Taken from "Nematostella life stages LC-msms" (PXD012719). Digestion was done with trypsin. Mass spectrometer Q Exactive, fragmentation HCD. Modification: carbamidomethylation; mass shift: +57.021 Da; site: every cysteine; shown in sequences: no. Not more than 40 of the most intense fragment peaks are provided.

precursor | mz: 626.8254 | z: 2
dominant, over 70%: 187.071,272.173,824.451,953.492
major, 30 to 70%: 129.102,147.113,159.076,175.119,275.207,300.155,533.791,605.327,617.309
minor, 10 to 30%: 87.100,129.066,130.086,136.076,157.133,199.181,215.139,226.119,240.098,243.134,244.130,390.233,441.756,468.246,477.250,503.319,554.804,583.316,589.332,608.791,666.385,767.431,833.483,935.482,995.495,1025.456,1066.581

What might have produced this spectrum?
1. DAIEGTYIDKK (prob. 99%)

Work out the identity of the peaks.
147.11 is y1, 275.21 is y2, 390.23 is y3, 503.32 is y4, 666.39 is y5, 767.43 is y6, 824.45 is y7, 953.49 is y8, 477.25 is y8^2, 1066.58 is y9, 533.79 is y9^2, 187.07 is b2, 300.16 is b3, 129.10 is y1-H2O, 130.09 is y1-NH3, 935.48 is y8-H2O, 468.25 is y8-H2O^2, 159.08 is a2, 215.14 is int IE-CO, 243.13 is int IE, 244.13 is int DK, 136.08 is Imm-Y

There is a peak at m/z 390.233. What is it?
m/z 390.233 is identified as y3, representing the last 3 residues (DKK), charge 1+.